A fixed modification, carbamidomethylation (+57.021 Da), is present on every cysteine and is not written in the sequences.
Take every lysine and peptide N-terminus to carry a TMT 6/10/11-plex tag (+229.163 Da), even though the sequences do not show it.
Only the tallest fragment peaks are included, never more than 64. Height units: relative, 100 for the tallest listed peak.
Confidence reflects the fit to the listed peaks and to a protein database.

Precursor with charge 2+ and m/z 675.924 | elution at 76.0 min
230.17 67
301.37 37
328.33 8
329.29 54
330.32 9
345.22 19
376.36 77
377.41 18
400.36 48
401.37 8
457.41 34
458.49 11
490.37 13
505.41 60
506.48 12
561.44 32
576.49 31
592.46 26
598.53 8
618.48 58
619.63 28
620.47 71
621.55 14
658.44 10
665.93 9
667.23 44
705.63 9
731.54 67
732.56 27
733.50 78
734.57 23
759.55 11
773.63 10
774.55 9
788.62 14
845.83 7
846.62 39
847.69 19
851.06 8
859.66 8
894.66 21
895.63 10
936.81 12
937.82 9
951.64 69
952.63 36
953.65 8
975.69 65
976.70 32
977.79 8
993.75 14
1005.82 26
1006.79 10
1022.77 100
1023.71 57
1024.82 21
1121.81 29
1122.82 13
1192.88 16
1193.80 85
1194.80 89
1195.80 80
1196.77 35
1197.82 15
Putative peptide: VAGYLLEK
Assignment confidence: 99%
Also possible: none found
Mods: only the fixed ones
Chemical formula: C58[13C]8H109N11[15N]2O16
Calculated monoisotopic mass: 1349.8324 Da
Share of listed intensity explained: 62%
Bonds covered: 7 of 7
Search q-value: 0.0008
Order not shown by the fragments: none
Fragment ions: 301.37 = a1 | 329.29 = b1 | 376.36 = y1 | 377.41 = y1 isotope | 400.36 = b2 | 401.37 = b2 isotope | 457.41 = b3 | 458.49 = b3 isotope | 505.41 = y2 | 506.48 = y2 isotope | 592.46 = a4 | 618.48 = y3 | 619.63 = y3 isotope | 620.47 = b4 | 621.55 = b4 isotope | 667.23 = precursor-H2O++ | 731.54 = y4 | 732.56 = y4 isotope | 733.50 = b5 | 734.57 = b5 isotope | 846.62 = b6 | 847.69 = b6 isotope | 894.66 = y5 | 895.63 = y5 isotope | 951.64 = y6 | 952.63 = y6 isotope | 975.69 = b7 | 976.70 = b7 isotope | 1022.77 = y7 | 1023.71 = y7 isotope

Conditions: The biological material was derived from Synechococcus elongatus PCC 7942 = FACHB-805. Recorded for this sample: strain: PCC 7942; time: dusk; extract: insoluble pellet fraction. For digestion, trypsin was used. Run on Orbitrap Fusion Lumos, fragmented with CID. The fragment scans are low resolution (about ±0.5 m/z).